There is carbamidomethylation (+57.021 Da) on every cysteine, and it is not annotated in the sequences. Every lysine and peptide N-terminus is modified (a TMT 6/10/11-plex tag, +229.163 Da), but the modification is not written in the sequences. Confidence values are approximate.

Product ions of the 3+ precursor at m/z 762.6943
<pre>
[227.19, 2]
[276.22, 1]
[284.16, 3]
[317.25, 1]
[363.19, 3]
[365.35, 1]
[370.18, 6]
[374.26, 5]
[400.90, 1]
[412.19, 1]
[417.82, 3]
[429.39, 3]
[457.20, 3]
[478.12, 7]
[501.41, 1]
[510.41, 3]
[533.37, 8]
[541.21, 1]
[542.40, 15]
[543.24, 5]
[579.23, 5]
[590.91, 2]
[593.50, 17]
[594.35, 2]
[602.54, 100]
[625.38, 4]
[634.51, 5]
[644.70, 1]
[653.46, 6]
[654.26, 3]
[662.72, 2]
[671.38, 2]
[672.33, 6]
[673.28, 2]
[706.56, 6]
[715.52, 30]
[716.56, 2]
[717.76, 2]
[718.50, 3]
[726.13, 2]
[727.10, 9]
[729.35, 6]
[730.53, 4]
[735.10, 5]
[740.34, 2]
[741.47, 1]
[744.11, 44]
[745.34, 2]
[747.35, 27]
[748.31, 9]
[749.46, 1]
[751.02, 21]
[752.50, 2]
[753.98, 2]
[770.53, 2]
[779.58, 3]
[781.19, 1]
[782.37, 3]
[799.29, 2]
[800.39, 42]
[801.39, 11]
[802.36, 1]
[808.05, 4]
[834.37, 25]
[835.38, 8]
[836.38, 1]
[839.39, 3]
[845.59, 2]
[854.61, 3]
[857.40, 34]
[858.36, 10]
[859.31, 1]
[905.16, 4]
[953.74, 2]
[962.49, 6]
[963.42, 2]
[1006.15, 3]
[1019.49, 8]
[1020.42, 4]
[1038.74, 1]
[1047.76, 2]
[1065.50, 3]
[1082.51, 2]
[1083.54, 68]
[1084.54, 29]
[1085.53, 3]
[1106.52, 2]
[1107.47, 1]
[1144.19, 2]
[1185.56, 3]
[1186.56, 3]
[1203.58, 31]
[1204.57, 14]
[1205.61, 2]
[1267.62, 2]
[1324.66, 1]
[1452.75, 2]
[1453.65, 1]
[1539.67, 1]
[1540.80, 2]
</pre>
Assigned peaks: {"363.19": "y3 +STR", "478.12": "y4 +D", "579.23": "y5 +T", "747.35": "y7 +PA", "374.26": "y7^2", "834.37": "y8 +S", "417.82": "y8^2", "962.49": "y9 +Q", "1019.49": "y10 +G", "510.41": "y10^2", "1106.52": "y11 +S", "1203.58": "y12 +P", "602.54": "y12^2", "715.52": "y14^2 +PE", "744.11": "y15^2 +G", "779.58": "y16^2 +A", "808.05": "y17^2 +G", "672.33": "b4", "800.39": "b6 +GA", "857.40": "b7 +G", "1083.54": "b9 +PE", "542.40": "b9^2", "1267.62": "b11 +PS", "634.51": "b11^2", "1324.66": "b12 +G", "662.72": "b12^2", "727.10": "b13^2 +Q", "854.61": "b16^2 +SPA", "905.16": "b17^2 +T", "1006.15": "b19^2 +DS", "1185.56": "y12-H2O", "593.50": "y12-H2O^2", "782.37": "b6-H2O", "839.39": "b7-H2O", "1065.50": "b9-H2O", "625.38": "b11-H2O^2", "673.28": "b4 isotope", "748.31": "y7 isotope", "801.39": "b6 isotope", "835.38": "y8 isotope", "858.36": "b7 isotope", "963.42": "y9 isotope", "1020.42": "y10 isotope", "1084.54": "b9 isotope", "1107.47": "y11 isotope", "1204.57": "y12 isotope"}
Possible peptides:
1) SPEEGAGPEPSGQSPATDSTR (99%)
Elemental formula: C90[13C]4H149N26[15N]O39
Calculated mass: 2285.0611 Da
Precursor error: +0.0 ppm
Bonds covered: 14 of 20
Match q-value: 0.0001
Protein's organism: Rattus norvegicus
Stretches of unproven order: S1-E4, P8-E9, P15-A16, T20-R21

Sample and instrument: Sample species: Rattus norvegicus. Sample conditions: strain: Han Wistar (RjHan:WI); time: 12 weeks on diet; diet: CDAA and CSAA animals mixed in one TMT plex. The protein sample was treated with trypsin for digestion. Recorded with CID fragmentation (instrument: Orbitrap Fusion Lumos). Expect fragment mass errors of up to 0.5 m/z.